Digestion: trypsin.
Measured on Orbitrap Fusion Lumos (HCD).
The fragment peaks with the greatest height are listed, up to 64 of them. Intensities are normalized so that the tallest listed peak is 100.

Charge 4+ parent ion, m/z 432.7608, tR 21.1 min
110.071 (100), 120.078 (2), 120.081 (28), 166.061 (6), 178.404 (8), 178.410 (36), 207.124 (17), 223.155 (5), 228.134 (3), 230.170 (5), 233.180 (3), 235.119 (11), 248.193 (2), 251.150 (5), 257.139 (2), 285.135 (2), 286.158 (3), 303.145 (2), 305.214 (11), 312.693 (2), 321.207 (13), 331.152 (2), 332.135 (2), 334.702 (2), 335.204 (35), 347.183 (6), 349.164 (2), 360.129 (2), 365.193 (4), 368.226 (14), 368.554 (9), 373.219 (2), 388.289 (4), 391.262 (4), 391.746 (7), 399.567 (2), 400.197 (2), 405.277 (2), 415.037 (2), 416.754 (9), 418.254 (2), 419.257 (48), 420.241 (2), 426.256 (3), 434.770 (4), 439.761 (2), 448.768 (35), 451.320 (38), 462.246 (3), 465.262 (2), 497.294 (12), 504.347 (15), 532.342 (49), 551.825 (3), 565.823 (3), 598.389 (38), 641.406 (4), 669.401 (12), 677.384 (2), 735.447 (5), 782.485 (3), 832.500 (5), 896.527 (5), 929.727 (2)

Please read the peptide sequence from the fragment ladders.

For the precursor at m/z 432.7608 in charge state 4+, the neutral mass is 1727.014 Da.

The y-ion series, read from the C-terminus, with a start of 19.018 (water plus a proton):
y1 451.320: +432.302 = K(+304.21)
y2 598.389: +147.069 = F
y3 735.447: +137.058 = H
y4 832.500: +97.053 = P
Delta mass, final y ion to intact peptide (MH+): 895.52 = a gap, not read here

Starting from a proton (1.007), the b series reads from the N-terminus:
b1 419.257: +418.250 = N with the terminal +304.21
b2 532.342: +113.085 = L/I
b3 669.401: +137.059 = H
b4 782.485: +113.084 = L/I
b5 896.527: +114.042 = N

The sequence assigned to this spectrum is [+304.2071]-NIHINPHFK[+304.2071], and its computed mass is 1727.013 Da. Caveat: nothing in these steps tells L from I.

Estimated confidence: firm
Fragment assignments: 110.07 [imm. H], 120.08 [imm. F], 207.12 [int PH-CO], 223.16 [int IH-CO], 228.13 [int IN], 235.12 [int PH], 251.15 [int IH], 257.14 [int HF-CO], 285.14 [int HF], 305.21 [whole tag], 335.20 [b3++], 349.16 [int NPH], 365.19 [int HIN], 368.23 [y3++], 391.26 [a1], 391.75 [b4++], 399.57 [y7+++], 416.75 [y4++], 419.26 [b1], 439.76 [b5-H2O++], 448.77 [b5++], 451.32 [y1], 462.25 [int HINP], 465.26 [y5-NH3++], 497.29 [b6++], 504.35 [a2], 532.34 [b2], 565.82 [b7++], 598.39 [y2], 641.41 [a3], 669.40 [b3], 735.45 [y3], 782.49 [b4], 832.50 [y4], 896.53 [b5]